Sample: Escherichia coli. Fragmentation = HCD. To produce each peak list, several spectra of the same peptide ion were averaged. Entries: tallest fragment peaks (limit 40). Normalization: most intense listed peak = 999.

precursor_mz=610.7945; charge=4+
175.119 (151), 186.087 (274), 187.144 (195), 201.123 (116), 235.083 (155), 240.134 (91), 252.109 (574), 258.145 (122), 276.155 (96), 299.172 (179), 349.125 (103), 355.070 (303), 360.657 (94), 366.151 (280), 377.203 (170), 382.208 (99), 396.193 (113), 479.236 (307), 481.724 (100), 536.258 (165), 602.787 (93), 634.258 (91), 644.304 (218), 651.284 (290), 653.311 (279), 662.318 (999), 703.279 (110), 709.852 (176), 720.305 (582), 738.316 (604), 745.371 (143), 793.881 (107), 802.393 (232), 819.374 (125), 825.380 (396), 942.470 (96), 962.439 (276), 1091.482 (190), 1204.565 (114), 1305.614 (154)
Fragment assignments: 276.155 y2 +EK, 377.203 y3 +T, 662.318 y6 +PGM, 825.380 y7 +Y, 962.439 y8 +H, 481.724 y8(2+), 1091.482 y9 +E, 1204.565 y10 +L, 602.787 y10(2+), 1305.614 y11 +T, 653.311 y11(2+), 709.852 y12(2+) +L, 745.371 y13(2+) +A, 802.393 y14(2+) +N, 252.109 b2 +NH, 366.151 b3 +N, 479.236 b4 +L, 536.258 b5 +G, 651.284 b6 +D, 738.316 b7 +S, 258.145 y2-H2O, 644.304 y6-H2O, 793.881 y14-NH3(2+), 235.083 b2-NH3, 349.125 b3-NH3, 634.258 b6-NH3, 720.305 b7-H2O, 360.657 b7-H2O(2+), 819.374 b8-H2O, 186.087 int. NA, 299.172 int. NAL
Best hit: NHNLGDSVNALTLEHYPGMTEK
ID confidence: 99%
Modifications: none | Molecular formula: C104H162N30O36S | Theoretical neutral mass: 2439.1489 Da | Cleavages seen: 17 of 21 | Protein: Molybdopterin synthase catalytic subunit (moaE, P30749) | Position in protein: 40-61 | Taxon: Escherichia coli